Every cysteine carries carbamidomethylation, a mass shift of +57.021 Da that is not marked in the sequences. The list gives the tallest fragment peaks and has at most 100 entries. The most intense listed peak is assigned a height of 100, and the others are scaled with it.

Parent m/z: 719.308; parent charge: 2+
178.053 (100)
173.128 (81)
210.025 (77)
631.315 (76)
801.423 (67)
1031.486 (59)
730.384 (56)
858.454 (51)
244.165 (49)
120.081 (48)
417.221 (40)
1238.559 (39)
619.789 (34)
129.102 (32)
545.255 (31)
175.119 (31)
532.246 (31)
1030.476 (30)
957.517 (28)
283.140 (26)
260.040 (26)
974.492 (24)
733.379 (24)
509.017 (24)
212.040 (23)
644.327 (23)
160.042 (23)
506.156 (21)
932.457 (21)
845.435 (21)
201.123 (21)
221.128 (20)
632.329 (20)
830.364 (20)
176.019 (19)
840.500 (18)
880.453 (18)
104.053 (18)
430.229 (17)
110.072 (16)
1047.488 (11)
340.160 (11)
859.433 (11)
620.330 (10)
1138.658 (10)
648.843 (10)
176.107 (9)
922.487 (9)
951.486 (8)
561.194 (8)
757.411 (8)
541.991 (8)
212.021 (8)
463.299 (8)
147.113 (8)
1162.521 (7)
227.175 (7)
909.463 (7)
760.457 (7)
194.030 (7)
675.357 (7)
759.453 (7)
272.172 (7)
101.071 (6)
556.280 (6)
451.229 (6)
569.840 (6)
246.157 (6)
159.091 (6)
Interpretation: MGSDDMAVVDGQGR [99%]
Modified residues: none | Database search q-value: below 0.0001 | Protein match: Oxygen-dependent choline dehydrogenase (betA, Q9HTJ2) | Observed mass: 1436.601 Da | Order not shown by the fragments: M1-S3, G11-G13
Labelled peaks: imm. Q 101.071, imm. M 104.053, y1+ 175.119, y4+ 417.221, b5+ 506.156, y5+ 532.246, y6+ 631.315, y7+ 730.384, y8+ 801.423, y9+ 932.457, y10+ 1047.488, y11+ 1162.521

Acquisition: Organism(s): Pseudomonas aeruginosa PAO1. Recorded for this sample: strain: PAO1; material: cell lysate; medium: iron-starvation medium. The protease used was trypsin. Note that the instrument was Q Exactive.